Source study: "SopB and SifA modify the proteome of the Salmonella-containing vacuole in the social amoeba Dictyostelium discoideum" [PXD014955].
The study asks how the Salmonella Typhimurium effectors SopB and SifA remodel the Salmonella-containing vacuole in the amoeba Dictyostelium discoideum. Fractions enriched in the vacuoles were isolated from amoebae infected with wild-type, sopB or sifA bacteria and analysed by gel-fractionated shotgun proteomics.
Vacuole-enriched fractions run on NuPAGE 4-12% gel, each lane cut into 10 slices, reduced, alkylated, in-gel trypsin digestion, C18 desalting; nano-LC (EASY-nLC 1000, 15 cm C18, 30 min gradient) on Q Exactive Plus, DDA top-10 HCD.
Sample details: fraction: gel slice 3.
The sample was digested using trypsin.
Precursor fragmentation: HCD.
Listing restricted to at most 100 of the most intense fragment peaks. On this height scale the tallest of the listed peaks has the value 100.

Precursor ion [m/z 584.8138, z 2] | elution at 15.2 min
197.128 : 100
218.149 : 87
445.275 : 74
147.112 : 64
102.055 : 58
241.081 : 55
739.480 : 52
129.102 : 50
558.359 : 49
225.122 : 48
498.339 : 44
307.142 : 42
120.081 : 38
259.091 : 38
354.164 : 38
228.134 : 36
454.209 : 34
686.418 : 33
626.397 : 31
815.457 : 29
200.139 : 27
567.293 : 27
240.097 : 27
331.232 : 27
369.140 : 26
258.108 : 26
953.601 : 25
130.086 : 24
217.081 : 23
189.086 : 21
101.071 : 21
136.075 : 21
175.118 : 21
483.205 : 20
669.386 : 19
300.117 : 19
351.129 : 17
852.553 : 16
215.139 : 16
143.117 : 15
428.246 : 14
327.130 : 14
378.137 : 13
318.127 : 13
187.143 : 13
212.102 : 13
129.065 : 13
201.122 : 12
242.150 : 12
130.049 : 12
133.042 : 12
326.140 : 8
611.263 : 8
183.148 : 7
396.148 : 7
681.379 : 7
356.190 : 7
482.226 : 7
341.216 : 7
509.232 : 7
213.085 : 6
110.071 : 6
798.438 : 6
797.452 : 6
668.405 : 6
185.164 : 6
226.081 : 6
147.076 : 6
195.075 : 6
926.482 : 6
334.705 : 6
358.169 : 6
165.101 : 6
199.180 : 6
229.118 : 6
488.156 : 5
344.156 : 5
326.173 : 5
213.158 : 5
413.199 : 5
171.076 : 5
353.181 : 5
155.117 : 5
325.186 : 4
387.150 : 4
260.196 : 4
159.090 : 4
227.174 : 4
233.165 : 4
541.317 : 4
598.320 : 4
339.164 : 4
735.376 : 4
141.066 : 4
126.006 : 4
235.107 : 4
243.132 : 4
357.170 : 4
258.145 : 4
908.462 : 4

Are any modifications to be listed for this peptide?
Yes (cyclisation to pyroglutamate on the N-terminus).

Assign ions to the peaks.
- 147.11: y1 +K
- 218.15: y2 +A
- 331.23: y3 +I
- 445.28: y4 +N
- 558.36: y5 +I
- 686.42: y6 +Q
- 815.46: y7 +E
- 225.12: b2 +[Gln->pyro-Glu]-QL
- 354.16: b3 +E
- 483.21: b4 +E
- 611.26: b5 +Q
- 129.10: y1-H2O
- 130.09: y1-NH3
- 200.14: y2-H2O
- 201.12: y2-NH3
- 428.25: y4-NH3
- 669.39: y6-NH3
- 797.45: y7-H2O
- 798.44: y7-NH3
- 926.48: y8-H2O
- 197.13: a2
- 326.17: a3
- 341.22: internal INI
- 356.19: internal QIN
- 369.14: internal EEQ-H2O
- 387.15: internal EEQ
- 101.07: imm Q
- 102.06: imm E

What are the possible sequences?
[Gln->pyro-Glu]-QLEEQINIAK
Match probability: 0.99
Apparently also in the isolation window: SETLLQPILR/2 at m/z 585.35, with y1 175.12, b2 217.08, b3 318.13, y4 498.34, y5 626.40, y6 739.48